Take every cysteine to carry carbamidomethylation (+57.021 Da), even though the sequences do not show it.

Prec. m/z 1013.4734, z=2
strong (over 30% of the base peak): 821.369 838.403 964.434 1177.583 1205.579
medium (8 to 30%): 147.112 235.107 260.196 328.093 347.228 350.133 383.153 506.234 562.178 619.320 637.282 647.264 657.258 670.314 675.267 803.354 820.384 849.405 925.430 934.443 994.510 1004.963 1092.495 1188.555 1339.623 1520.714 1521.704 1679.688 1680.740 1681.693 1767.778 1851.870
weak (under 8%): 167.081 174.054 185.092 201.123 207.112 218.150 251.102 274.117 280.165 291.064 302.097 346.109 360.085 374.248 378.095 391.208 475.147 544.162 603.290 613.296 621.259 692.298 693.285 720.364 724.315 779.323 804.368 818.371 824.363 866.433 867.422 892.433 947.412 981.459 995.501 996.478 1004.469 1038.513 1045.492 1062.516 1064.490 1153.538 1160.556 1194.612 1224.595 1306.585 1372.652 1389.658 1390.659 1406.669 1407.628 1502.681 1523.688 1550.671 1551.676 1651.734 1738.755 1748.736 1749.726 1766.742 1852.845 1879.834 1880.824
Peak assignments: no assignments
Leading candidate: none found
Observed mass: 2024.932 Da

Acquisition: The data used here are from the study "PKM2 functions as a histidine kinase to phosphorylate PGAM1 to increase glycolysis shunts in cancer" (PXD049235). The sample was sourced from Homo sapiens. PGAM1 immunoprecipitated from A549 cells, SDS-PAGE, in-gel reduction, alkylation and trypsin/chymotrypsin digestion; nano-LC C18 (Easy-nLC 1200) on Q Exactive, positive mode, data-dependent HCD, m/z 300-1800. Sample details: strain: A549; material: cells; extract: PGAM1 immunoprecipitate, in-gel digest. Proteolysis: trypsin. Spectra from Q Exactive HF, fragmentation method HCD.